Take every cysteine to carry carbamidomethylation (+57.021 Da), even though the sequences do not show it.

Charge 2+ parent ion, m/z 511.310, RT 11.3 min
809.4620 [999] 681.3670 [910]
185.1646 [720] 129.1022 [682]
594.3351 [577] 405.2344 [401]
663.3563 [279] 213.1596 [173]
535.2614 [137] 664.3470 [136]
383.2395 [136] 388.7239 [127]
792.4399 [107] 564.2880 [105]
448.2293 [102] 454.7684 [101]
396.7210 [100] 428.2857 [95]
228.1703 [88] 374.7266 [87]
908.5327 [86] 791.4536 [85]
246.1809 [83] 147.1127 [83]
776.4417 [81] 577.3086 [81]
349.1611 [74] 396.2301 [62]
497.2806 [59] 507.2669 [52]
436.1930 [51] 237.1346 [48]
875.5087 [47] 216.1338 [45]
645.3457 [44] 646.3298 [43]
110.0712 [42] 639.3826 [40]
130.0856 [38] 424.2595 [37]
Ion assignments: 147.11 -> y1 +K, 246.18 -> y2 +V, 383.24 -> y3 +H, 497.28 -> y4 +N, 594.34 -> y5 +P, 681.37 -> y6 +S, 809.46 -> y7 +K, 405.23 -> y7++, 908.53 -> y8 +V, 454.77 -> y8++, 213.16 -> b2 +LV, 428.29 -> b4 +KS, 639.38 -> b6 +PN, 776.44 -> b7 +H, 388.72 -> b7++, 875.51 -> b8 +V, 129.10 -> y1-H2O, 130.09 -> y1-NH3, 228.17 -> y2-H2O, 577.31 -> y5-NH3, 663.36 -> y6-H2O, 664.35 -> y6-NH3, 791.45 -> y7-H2O, 792.44 -> y7-NH3, 396.23 -> y7-H2O++, 396.72 -> y7-NH3++, 185.16 -> a2, 216.13 -> internal KS, 237.13 -> internal HV, 349.16 -> internal PNH, 436.19 -> internal SPNH, 448.23 -> internal PNHV, 110.07 -> H immonium
ID: LVKSPNHVK (0.99)
Mods: none
Bond coverage: 8 of 8
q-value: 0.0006
Observed mass: 1020.605 Da

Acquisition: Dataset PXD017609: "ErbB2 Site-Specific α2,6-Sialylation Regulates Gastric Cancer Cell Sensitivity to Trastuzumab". The sample material stems from Homo sapiens. The study maps site-specific N-glycosylation of the ErbB2 receptor in gastric cancer cells and asks how ST6Gal1-mediated alpha2,6-sialylation affects trastuzumab sensitivity. ErbB2 was immunoprecipitated from NCI-N87 wild-type and three CRISPR ST6GAL1 knockout clones (two biological replicates), gel-purified and analysed by glycoproteomics. ErbB2 immunoprecipitation, SDS-PAGE, ~185 kDa band excised, reduced, alkylated, in-gel trypsin digestion; nanoLC C18 on Orbitrap Fusion Lumos, top-10 DDA with HexNAc oxonium ion (m/z 204.087) triggered stepped HCD and CID. Sample conditions: material: ErbB2 immunoprecipitate, gel band. Protease used: trypsin. Peptide fragmentation: HCD.